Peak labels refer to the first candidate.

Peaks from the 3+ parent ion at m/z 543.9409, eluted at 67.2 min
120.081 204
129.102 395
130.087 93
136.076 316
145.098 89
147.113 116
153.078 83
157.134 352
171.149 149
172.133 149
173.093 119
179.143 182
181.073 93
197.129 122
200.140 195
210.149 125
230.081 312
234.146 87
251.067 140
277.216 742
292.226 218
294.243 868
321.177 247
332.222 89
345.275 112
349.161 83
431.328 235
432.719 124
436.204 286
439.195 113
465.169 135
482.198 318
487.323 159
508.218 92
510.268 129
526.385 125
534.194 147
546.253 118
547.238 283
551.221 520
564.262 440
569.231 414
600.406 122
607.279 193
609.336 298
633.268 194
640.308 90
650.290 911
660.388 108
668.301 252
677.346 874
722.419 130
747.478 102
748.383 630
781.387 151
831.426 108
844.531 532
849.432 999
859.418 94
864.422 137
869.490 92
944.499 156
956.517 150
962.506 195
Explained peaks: 147.113 -> y1, 234.146 -> y2, 321.177 -> y3, 436.204 -> y4, 564.262 -> y5, 677.346 -> y6, 748.383 -> y7, 849.432 -> y8, 181.073 -> b1, 482.198 -> b4, 569.231 -> b5, 668.301 -> b6, 781.387 -> b7, 129.102 -> y1-H2O, 130.087 -> y1-NH3, 546.253 -> y5-H2O, 547.238 -> y5-NH3, 831.426 -> y8-H2O, 944.499 -> y9-H2O, 349.161 -> b3-H2O, 551.221 -> b5-H2O, 650.290 -> b6-H2O, 864.422 -> b8-H2O, 153.078 -> a1, 640.308 -> a6, 145.098 -> int(TA-CO), 173.093 -> int(TA)
Proposed sequence: [+43.0058]-HSVDSVLTALQDSSK (confidence 99%)
PTMs: carbamylation on the N-terminus
Mass error: +0.2 ppm
Explained intensity: 51%
Organism: Homo sapiens
Measured neutral mass: 1628.801 Da

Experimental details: Sample origin: Homo sapiens. Sample details: strain: U2OS; treatment: hydroxyurea; time: 2 h; extract: His10-SUMO-2 conjugate purification (denaturing). Proteins were subjected to digestion with trypsin. Precursors were fragmented using HCD.